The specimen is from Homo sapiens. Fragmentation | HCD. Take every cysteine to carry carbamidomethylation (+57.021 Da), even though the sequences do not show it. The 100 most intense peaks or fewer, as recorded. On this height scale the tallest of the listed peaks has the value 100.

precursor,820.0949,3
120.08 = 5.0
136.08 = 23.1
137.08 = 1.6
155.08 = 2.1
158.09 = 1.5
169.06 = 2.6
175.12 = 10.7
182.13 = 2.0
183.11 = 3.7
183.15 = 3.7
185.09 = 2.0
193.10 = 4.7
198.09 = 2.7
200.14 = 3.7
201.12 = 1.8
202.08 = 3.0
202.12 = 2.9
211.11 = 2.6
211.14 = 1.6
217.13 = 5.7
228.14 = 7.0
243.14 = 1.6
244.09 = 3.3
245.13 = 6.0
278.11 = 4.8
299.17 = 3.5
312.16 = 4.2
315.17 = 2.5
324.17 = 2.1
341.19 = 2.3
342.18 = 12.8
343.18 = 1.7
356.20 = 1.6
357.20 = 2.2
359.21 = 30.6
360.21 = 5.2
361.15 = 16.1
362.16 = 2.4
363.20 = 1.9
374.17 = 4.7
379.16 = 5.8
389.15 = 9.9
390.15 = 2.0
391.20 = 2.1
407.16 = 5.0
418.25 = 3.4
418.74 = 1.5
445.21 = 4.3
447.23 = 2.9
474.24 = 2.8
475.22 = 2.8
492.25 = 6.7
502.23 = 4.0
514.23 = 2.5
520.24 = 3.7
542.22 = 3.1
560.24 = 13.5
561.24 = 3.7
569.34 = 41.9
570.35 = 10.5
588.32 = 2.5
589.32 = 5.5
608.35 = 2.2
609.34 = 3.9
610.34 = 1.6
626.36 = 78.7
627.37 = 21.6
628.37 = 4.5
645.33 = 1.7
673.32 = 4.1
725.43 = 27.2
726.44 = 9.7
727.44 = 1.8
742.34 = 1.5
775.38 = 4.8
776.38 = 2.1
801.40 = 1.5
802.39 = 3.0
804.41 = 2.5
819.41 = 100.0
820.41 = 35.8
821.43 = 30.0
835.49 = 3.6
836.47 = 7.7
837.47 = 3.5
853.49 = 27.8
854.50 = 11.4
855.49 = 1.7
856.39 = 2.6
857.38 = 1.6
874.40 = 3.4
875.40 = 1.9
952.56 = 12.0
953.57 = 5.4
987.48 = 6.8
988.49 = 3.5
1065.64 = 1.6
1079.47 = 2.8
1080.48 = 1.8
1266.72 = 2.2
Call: EGGYLPFEADISNLVQVGPLPSR
Est. probability: 99%
Modified residues: none
Elemental formula: C111H172N28O35
Precursor mass error: +3.6 ppm
Intensity explained: 63%
Source protein: Beta-glucuronidase (GUSB, P08236)
Observed mass: 2457.263 Da
Order not shown by the fragments: E1-G3, P6-D10, S12-N13, P19-L20, P21-S22
Marked peaks: 120.08 -> immonium F | 136.08 -> immonium Y | 137.08 -> immonium Y M+1 | 155.08 -> GP internal | 158.09 -> y1-NH3 | 169.06 -> b2-H2O | 175.12 -> y1 | 183.11 -> IS-H2O internal | 183.15 -> LP-CO internal | 185.09 -> PS internal | 201.12 -> IS internal | 202.08 -> SN internal | 211.14 -> LP internal | 228.14 -> y4-NH3²⁺ | 244.09 -> b3 | 245.13 -> y2-NH3 | 278.11 -> GGY internal | 315.17 -> ISN internal | 342.18 -> y3-NH3 | 343.18 -> y3-NH3 M+1 | 359.21 -> y3 | 360.21 -> y3 M+1 | 374.17 -> PFE internal | 379.16 -> a4 | 389.15 -> b4-H2O | 390.15 -> b4-H2O M+1 | 391.20 -> GGYL internal | 407.16 -> b4 | 418.25 -> y8-H2O²⁺ | 418.74 -> y8-H2O²⁺ M+1 | 445.21 -> PFEA internal | 492.25 -> a5 | 502.23 -> b5-H2O | 520.24 -> b5 | 560.24 -> PFEAD internal | 561.24 -> PFEAD internal M+1 | 569.34 -> y5 | 570.35 -> y5 M+1 | 608.35 -> y6-H2O | 609.34 -> y6-NH3 | 610.34 -> y6-NH3 M+1 | 626.36 -> y6 | 627.37 -> y6 M+1 | 628.37 -> y6 M+2 | 673.32 -> PFEADI internal | 725.43 -> y7 | 726.44 -> y7 M+1 | 727.44 -> y7 M+2 | 835.49 -> y8-H2O | 836.47 -> y8-NH3 | 837.47 -> y8-NH3 M+1 | 853.49 -> y8 | 854.50 -> y8 M+1 | 952.56 -> y9 | 953.57 -> y9 M+1 | 1065.64 -> y10 | 1079.47 -> b10 | 1080.48 -> b10 M+1 | 1266.72 -> y12